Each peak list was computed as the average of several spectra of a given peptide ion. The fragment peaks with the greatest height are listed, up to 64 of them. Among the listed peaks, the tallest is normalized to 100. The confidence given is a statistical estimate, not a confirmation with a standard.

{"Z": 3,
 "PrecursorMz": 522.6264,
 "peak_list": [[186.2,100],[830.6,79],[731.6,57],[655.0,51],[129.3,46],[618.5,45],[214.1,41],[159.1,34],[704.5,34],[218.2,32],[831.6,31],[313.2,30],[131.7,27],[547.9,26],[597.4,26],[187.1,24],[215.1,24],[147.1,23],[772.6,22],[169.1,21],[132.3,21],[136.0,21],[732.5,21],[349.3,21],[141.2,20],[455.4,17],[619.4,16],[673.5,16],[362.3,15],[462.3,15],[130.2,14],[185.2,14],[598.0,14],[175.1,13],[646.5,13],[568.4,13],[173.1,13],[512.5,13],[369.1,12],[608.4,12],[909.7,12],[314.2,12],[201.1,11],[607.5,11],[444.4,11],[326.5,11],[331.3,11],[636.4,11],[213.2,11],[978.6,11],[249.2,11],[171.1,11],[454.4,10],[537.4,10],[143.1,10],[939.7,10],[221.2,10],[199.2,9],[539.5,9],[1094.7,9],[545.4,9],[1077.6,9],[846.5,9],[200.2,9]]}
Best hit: SAVDVANHVQTLIAK
Probability: 0.99
Modified residues: none | Calculated mass: 1564.8573 Da | Explained intensity: 33%
Marked peaks:
m/z 147.1: y1
m/z 218.2: y2
m/z 331.3: y3
m/z 444.4: y4
m/z 545.4: y5
m/z 673.5: y6
m/z 772.6: y7
m/z 909.7: y8
m/z 455.4: y8^2
m/z 512.5: y9^2
m/z 1094.7: y10
m/z 547.9: y10^2
m/z 597.4: y11^2
m/z 655.0: y12^2
m/z 704.5: y13^2
m/z 159.1: b2
m/z 618.5: b12^2
m/z 201.1: y2-17
m/z 313.2: y3-18
m/z 454.4: b5-18

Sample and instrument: The sample was taken from Zea mays. Fragmentation: HCD. Fragment m/z values are accurate only to about 0.5.